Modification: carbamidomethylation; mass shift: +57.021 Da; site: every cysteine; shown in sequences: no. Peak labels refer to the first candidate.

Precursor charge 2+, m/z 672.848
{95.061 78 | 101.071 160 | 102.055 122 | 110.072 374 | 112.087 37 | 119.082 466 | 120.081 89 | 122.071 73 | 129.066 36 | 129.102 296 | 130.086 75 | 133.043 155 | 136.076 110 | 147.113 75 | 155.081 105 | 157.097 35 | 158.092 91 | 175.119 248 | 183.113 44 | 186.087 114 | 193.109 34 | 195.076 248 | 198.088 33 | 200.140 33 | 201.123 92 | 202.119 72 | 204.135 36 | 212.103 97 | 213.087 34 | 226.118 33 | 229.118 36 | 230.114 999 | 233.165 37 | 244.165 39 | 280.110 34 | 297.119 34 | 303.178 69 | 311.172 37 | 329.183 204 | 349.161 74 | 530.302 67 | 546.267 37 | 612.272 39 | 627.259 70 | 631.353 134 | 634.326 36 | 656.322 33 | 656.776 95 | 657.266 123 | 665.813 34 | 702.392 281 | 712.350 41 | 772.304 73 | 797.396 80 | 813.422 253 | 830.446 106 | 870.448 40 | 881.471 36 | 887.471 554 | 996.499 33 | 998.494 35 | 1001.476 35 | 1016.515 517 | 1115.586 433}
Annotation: 175.119 (y1 +R), 303.178 (y2 +Q), 530.302 (y4 +NL), 631.353 (y5 +T), 702.392 (y6 +A), 830.446 (y7 +Q), 887.471 (y8 +G), 1016.515 (y9 +E), 1115.586 (y10 +V), 230.114 (b2 +TQ), 329.183 (b3 +V), 158.092 (y1-17), 813.422 (y7-17), 870.448 (y8-17), 998.494 (y9-18), 212.103 (b2-18), 213.087 (b2-17), 311.172 (b3-18), 202.119 (a2), 186.087 (int(GQ)), 201.123 (int(VE-28)), 229.118 (int(VE)), 101.071 (immonium Q), 102.055 (immonium E), 112.087 (immonium R-17)
Best match: TQVEGQATNLQR
Probability correct: 99%
Chemical formula: C54H93N19O21
Monoisotopic mass: 1343.6793 Da
Intensity explained: 59%
Backbone bonds with an ion: 9 of 11
Source protein: Junction plakoglobin (JUP, P14923)
Residues the ladder does not order: T1-Q2, N9-L10

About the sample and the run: Sample from Homo sapiens. Sample conditions: material: colon mucosa biopsy (sigmoid); clinical group: ulcerative colitis (non-inflamed tissue); method: nanoLC C18, Q Exactive Plus, positive DDA, label-free. Peptides were fragmented with HCD.